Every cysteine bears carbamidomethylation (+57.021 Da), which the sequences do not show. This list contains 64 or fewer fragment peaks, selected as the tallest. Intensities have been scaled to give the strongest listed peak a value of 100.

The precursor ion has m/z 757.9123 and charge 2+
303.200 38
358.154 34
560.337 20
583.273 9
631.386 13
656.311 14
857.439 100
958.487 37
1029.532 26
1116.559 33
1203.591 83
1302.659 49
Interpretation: LVVSSATPQEVEQK (probable)
Modified residues: none; Elemental formula: C65H111N17O24; Matched intensity: 74%; Bonds covered: 6 of 13; Neutral mass: 1513.810 Da; Order not fixed by the main ion series: L1-V2, P8-K14
Fragment assignments: int. PQEVE 583.273; y7 857.439; y8 958.487; y9 1029.532; y10 1116.559; y11 1203.591; y12 1302.659

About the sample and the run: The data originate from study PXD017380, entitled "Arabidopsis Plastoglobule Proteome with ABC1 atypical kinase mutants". The biological source of the sample is Arabidopsis thaliana. Sample details: strain: Col-0; time: 2.5 weeks growth; medium: soil, 16 hour photoperiod. The proteins were cleaved with trypsin. Spectrometer: Q Exactive.